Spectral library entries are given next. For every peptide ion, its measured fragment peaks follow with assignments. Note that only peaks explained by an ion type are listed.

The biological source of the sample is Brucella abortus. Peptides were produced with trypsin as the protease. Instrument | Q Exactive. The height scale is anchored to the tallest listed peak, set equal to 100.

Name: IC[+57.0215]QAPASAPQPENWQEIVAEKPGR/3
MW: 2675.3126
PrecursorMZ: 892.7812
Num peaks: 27
133.044 8 C(cam) immonium
200.103 12 int. QA
226.119 49 int. PQ
256.129 8 int. PAS
274.122 85 b_2
289.097 40 int. C[+57.0215]Q
327.169 29 int. APAS
329.194 70 y_3
360.134 36 int. C[+57.0215]QA
402.179 64 b_3
457.289 50 y_4
473.220 46 b_4
586.332 8 y_5
657.374 43 y_6
756.439 11 y_7
799.375 8 b_8
818.410 8 y_14-NH3^2
826.925 57 y_14^2
939.482 93 y_16^2
974.995 24 y_17^2
998.554 25 y_9
1094.040 12 y_20-NH3^2
1102.565 100 y_20^2
1126.628 10 y_10
1312.699 14 y_11
1652.831 85 y_14
1877.940 33 y_16
Estimated probability: 99%